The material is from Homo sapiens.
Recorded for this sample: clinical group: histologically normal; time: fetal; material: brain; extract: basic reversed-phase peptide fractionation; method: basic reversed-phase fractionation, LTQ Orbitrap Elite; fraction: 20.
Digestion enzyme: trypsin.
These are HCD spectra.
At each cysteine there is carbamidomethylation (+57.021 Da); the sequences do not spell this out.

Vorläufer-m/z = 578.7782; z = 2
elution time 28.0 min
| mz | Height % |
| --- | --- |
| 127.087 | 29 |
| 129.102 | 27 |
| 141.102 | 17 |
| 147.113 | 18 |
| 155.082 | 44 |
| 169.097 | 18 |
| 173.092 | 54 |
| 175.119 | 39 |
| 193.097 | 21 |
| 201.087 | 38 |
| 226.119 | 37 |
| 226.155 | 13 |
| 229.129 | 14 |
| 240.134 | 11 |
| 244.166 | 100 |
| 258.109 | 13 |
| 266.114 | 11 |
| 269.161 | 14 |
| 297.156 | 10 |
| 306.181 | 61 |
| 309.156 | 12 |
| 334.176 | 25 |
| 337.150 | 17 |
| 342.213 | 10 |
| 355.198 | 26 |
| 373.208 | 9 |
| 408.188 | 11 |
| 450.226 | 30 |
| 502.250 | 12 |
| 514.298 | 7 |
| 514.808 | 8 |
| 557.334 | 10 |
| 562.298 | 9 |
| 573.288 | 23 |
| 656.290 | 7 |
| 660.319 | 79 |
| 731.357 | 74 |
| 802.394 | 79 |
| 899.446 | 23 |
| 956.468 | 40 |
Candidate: AQ[+0.9840]GPAASAEEPK
Probability correct: 99%
Alternative assignments: -
Mods: deamidation on Q2
Chemical formula: C48H77N13O20
Theoretical neutral mass: 1155.5408 Da
Bond coverage: 10 of 11
Protein match: Brain acid soluble protein 1 (BASP1, P80723)
Residues: 199-210
Protein's organism: Homo sapiens
Fragment ions:
  127.09 GP-CO internal
  129.10 y1-H2O
  141.10 PA-CO internal
  147.11 y1
  155.08 GP internal
  169.10 PA internal
  173.09 a2
  201.09 b2
  226.12 GPA internal
  226.16 y2-H2O
  240.13 PAA internal
  244.17 y2
  258.11 b3
  297.16 GPAA internal
  337.15 b4-H2O
  355.20 y3-H2O
  373.21 y3
  408.19 b5-H2O
  450.23 y9(2+)
  502.25 y4
  573.29 y5
  660.32 y6
  731.36 y7
  802.39 y8
  899.45 y9
  956.47 y10